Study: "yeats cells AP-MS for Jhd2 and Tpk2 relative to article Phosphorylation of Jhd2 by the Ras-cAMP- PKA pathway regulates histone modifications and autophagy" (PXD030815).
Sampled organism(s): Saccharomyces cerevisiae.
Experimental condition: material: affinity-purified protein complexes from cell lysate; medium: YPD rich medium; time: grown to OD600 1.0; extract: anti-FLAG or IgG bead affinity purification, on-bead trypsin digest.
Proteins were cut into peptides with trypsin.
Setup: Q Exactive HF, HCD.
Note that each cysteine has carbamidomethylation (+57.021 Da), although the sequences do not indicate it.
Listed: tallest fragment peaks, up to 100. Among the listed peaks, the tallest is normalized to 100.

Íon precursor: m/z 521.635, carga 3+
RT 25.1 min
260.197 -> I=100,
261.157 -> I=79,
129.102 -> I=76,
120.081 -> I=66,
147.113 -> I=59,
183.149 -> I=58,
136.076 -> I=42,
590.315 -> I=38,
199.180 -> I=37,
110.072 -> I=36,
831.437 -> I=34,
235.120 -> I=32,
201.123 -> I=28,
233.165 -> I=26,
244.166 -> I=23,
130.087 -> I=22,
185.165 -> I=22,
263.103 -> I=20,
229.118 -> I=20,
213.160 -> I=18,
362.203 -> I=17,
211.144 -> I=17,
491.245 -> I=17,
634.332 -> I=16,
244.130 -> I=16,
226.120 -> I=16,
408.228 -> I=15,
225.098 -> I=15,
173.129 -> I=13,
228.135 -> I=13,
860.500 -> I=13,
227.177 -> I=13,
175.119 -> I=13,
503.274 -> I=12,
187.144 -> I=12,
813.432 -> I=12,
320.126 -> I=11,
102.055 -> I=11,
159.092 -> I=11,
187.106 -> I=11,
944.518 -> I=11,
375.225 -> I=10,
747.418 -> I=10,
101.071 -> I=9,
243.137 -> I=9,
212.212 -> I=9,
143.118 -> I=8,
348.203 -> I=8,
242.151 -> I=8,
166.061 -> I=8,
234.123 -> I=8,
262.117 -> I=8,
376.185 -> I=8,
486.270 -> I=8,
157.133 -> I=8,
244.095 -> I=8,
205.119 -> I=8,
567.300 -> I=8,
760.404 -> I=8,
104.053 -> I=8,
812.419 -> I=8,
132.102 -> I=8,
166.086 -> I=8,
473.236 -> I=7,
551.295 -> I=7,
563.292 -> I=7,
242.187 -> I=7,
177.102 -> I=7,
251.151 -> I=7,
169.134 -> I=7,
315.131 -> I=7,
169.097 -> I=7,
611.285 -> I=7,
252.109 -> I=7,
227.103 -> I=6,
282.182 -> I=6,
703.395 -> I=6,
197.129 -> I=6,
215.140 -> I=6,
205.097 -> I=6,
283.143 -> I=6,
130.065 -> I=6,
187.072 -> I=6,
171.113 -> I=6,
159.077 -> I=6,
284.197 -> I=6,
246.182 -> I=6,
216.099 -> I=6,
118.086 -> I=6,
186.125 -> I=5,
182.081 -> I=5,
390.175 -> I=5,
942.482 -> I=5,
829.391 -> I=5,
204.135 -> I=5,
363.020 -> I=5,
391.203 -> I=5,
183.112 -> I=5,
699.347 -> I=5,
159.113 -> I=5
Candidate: LLPHLTNAIVETNK
Certainty: near certain
Chemical formula: C70H119N19O21
Calculated mass: 1561.8828 Da
Bonds covered: 7 of 13
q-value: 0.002
Source protein: Elongation factor 3A (YEF3, P16521)
Position in protein: 129-142
Species: Saccharomyces cerevisiae
Observed mass: 1561.883 Da
Specificity: one end was not made by the enzyme
Order taken from the database: P3-A8
Interpreted peaks: 147.113 (y1), 261.157 (y2), 362.203 (y3), 491.245 (y4), 590.315 (y5), 703.395 (y6), 227.177 (b2), 860.500 (b8), 129.102 (y1-H2O), 130.087 (y1-NH3), 244.130 (y2-NH3), 473.236 (y4-H2O), 486.270 (y9-H2O²⁺), 199.180 (a2), 284.197 (internal AIV), 348.203 (internal LPH), 563.292 (internal PHLTN), 634.332 (internal PHLTNA), 102.055 (imm(E)), 110.072 (imm(H))